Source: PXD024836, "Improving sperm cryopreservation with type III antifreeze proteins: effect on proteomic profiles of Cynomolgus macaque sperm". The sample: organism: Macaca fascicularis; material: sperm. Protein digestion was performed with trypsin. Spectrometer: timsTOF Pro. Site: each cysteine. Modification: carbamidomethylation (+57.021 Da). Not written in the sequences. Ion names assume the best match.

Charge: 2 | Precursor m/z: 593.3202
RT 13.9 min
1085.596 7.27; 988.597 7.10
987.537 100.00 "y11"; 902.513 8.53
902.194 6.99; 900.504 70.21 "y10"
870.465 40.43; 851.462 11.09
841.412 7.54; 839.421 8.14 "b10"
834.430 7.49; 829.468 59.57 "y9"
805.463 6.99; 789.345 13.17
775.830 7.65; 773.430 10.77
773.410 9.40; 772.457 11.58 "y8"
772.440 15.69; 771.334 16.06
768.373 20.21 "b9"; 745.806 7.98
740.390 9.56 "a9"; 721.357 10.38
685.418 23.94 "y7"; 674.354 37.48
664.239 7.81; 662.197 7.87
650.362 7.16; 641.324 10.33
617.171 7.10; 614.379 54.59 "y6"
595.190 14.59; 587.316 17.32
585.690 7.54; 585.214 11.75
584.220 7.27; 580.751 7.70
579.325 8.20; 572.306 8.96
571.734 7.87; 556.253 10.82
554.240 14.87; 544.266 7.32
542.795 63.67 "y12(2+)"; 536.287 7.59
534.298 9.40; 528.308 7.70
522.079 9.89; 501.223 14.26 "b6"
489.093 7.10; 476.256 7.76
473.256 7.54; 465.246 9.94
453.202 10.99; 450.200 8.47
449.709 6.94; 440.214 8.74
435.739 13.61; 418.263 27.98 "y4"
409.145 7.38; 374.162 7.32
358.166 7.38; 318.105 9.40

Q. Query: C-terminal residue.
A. That is lysine (K).

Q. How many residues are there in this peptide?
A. Number of residues: 13.

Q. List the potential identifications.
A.
* TPSAGSAPVALSK, firm, 99%

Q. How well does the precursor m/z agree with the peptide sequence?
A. The error is -12.0 ppm, given a calculated m/z of 593.3273.

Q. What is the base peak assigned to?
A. m/z 987.537 is identified as y11, representing the last 11 residues (SAGSAPVALSK), charge 1+.

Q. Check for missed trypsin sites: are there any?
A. Zero.

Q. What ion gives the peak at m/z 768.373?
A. That peak, m/z 768.373, is b9: the first 9 residues (TPSAGSAPV), charge 1+.